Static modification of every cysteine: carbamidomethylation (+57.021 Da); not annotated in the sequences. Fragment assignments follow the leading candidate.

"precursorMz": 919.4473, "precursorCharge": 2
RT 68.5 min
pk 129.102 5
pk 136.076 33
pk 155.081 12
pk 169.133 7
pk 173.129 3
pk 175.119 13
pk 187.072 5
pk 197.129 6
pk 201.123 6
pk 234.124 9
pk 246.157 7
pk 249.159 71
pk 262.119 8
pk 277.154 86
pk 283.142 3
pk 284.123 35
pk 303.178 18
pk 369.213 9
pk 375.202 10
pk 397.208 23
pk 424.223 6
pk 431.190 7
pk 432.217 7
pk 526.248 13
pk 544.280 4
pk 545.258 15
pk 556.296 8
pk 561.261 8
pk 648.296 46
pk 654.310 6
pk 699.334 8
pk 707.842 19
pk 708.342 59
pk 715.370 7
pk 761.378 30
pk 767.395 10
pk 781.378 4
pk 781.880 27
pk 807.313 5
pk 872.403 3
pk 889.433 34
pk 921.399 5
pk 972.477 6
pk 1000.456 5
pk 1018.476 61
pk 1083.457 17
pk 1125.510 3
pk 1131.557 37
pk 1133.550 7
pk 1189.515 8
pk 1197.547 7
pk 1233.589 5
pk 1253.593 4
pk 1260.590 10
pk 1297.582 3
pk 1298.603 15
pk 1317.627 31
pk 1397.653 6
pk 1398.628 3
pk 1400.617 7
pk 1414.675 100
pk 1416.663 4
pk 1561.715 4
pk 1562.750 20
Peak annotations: y1 175.119 | y2 303.178 | y3 432.217 | y4 561.261 | y5 648.296 | y6 761.378 | y7 889.433 | y8 1018.476 | y9 1131.557 | y10 1260.590 | y11 1317.627 | y12 1414.675 | y12++ 707.842 | y13++ 781.378 | b2 277.154 | b3 424.223 | y7-NH3 872.403 | y8-H2O 1000.456 | y12-NH3 1397.653 | y12-NH3++ 699.334 | a2 249.159 | int. PG 155.081 | int. LS-CO 173.129 | int. GE 187.072 | int. LS 201.123 | int. PGE 284.123 | int. PGEI 397.208 | int. FPGE 431.190 | int. PGEIE 526.248 | int. PGEIEQ 654.310 | imm(Y) 136.076
Sequence: IYFPGEIEQLSEEQR
P(correct): 90%
Modified residues: none
Elemental formula: C82H124N20O28
Calculated monoisotopic mass: 1836.8894 Da
Mass error: -5.1 ppm
Intensity explained: 70%
From protein: Malate/L-lactate dehydrogenase (SMACR_03300, A0A8S9A4Q1)
Neutral mass: 1836.880 Da

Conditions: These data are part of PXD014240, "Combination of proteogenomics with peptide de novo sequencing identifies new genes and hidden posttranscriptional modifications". The material is from Sordaria macrospora. Experimental condition: strain: R19027 (wild type); genotype: wild type; genome: PRJNA391581; material: mycelium; time: 7 days; medium: BMM liquid medium; method: trypsin digestion, pH 8. Digested with trypsin.